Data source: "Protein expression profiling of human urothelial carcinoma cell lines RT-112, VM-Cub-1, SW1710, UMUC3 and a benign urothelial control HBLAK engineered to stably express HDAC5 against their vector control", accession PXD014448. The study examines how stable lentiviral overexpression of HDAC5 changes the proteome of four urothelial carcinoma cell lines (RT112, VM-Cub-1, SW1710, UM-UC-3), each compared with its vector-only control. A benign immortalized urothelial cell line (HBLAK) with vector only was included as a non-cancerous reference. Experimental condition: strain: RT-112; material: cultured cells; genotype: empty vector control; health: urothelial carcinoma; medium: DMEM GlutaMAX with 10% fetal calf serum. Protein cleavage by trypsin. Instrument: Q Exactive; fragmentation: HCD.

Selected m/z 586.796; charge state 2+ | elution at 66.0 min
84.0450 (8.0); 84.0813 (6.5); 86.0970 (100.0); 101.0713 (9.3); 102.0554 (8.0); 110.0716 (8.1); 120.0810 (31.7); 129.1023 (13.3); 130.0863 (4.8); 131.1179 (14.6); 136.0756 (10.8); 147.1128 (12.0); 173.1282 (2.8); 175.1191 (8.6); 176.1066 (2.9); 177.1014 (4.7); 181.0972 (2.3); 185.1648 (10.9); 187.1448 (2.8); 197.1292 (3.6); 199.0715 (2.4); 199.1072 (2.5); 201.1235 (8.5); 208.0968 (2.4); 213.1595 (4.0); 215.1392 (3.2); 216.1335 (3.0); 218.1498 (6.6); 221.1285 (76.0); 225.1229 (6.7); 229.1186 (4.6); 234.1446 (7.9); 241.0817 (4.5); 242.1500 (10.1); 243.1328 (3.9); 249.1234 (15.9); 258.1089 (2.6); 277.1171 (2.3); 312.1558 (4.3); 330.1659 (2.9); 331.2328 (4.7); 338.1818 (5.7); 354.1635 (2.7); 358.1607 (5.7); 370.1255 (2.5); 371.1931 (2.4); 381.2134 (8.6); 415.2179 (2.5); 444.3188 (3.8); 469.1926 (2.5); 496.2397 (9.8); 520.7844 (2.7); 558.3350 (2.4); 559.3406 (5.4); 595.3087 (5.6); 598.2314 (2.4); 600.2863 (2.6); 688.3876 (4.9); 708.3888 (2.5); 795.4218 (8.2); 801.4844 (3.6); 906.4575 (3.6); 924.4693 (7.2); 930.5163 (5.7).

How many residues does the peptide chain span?
Number of residues: 10.

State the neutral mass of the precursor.
The calculation (m/z − 1.00728) × 2 returns 1171.577 Da.

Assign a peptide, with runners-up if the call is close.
{"TFESLVDFSK": 0.99}

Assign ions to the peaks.
84.0450 -> Imm-E-18, 84.0813 -> Imm-K-17, 86.0970 -> Imm-L/I, 102.0554 -> Imm-E, 120.0810 -> Imm-F, 129.1023 -> y1-18, 130.0863 -> y1-17, 147.1128 -> y1, 173.1282 -> internal SL-28, 185.1648 -> internal LV-28, 201.1235 -> internal SL, 213.1595 -> internal LV, 216.1335 -> y2-18, 221.1285 -> a2, 234.1446 -> y2, 249.1234 -> b2, 277.1171 -> internal FE, 312.1558 -> internal ESL-18, 330.1659 -> internal ESL, 381.2134 -> y3, 415.2179 -> internal SLVD, 496.2397 -> y4, 595.3087 -> y5, 708.3888 -> y6, 795.4218 -> y7, 906.4575 -> y8-18, 924.4693 -> y8

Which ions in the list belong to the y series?
y1, y2, y3, y4, y5, y6, y7 and y8.